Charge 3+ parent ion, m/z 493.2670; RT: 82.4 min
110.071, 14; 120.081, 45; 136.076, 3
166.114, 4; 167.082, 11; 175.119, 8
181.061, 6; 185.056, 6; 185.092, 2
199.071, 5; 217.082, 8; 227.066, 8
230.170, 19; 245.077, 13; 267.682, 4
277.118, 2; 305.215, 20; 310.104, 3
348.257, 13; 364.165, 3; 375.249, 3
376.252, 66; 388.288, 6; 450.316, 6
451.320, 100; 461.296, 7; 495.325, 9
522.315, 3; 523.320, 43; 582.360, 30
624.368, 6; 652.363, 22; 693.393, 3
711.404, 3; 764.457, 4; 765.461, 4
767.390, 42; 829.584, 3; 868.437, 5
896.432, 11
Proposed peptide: [TMTpro]-AFEDEMK[TMTpro]
Probability correct: 0.99
PTMs: a TMTpro tag on the N-terminus and a TMTpro tag on K7 | Precursor mass error: +0.8 ppm | Bond coverage: 6 of 6 | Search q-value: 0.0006 | Protein: eIF5-mimic protein 1 (BZW2, Q9Y6E2) | Location: 128-134 | Organism: Homo sapiens | Measured neutral mass: 1476.779 Da
Peak annotations: 451.320 is y1; 582.360 is y2; 711.404 is y3; 376.252 is b1; 523.320 is b2; 652.363 is b3; 767.390 is b4; 896.432 is b5; 693.393 is y3-H2O; 348.257 is a1; 495.325 is a2; 624.368 is a3; 868.437 is a5; 217.082 is internal-ED-CO; 227.066 is internal-ED-H2O; 245.077 is internal-ED; 277.118 is internal-FE; 120.081 is imm. F; 305.215 is intact tag

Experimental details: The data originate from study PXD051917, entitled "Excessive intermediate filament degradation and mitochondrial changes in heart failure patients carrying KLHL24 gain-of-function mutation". Sample from Homo sapiens. Proteins were cut into peptides with trypsin. Instrument: Orbitrap Exploris 480; fragmentation: HCD.